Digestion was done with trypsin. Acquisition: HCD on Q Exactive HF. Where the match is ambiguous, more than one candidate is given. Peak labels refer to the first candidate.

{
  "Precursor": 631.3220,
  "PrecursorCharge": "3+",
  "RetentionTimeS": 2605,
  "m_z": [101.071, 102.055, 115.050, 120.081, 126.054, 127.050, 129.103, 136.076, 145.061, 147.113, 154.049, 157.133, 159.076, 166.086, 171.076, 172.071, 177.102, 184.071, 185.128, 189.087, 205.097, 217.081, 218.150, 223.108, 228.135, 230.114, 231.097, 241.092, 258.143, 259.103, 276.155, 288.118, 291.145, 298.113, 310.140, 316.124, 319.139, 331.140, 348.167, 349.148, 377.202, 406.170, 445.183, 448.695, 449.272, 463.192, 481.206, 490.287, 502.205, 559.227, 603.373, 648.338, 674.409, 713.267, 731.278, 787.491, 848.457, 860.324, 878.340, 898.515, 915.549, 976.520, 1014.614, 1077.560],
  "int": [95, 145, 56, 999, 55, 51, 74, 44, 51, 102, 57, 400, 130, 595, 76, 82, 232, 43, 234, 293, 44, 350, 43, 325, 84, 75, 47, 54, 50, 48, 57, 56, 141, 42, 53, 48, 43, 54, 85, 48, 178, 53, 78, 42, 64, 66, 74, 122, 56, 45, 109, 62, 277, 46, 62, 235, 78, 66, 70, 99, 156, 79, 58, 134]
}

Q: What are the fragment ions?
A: y1 +K at 147.11; y2 +E at 276.16; y3 +T at 377.20; y4 +L at 490.29; y5 +L at 603.37; y6 +A at 674.41; y7 +I at 787.49; y8 +Q at 915.55; y9 +V at 1014.61; b2 +SE at 217.08; b3 +A at 288.12; b9 at 878.34; y1-H2O at 129.10; y2-H2O at 258.14; y8-NH3 at 898.52; y8-H2O²⁺ at 449.27; b8-H2O at 731.28; b9-H2O at 860.32; a2 at 189.09; imm. Q at 101.07; imm. E at 102.06

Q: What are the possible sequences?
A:
  SEADTGSTEVQIALLTEK 99%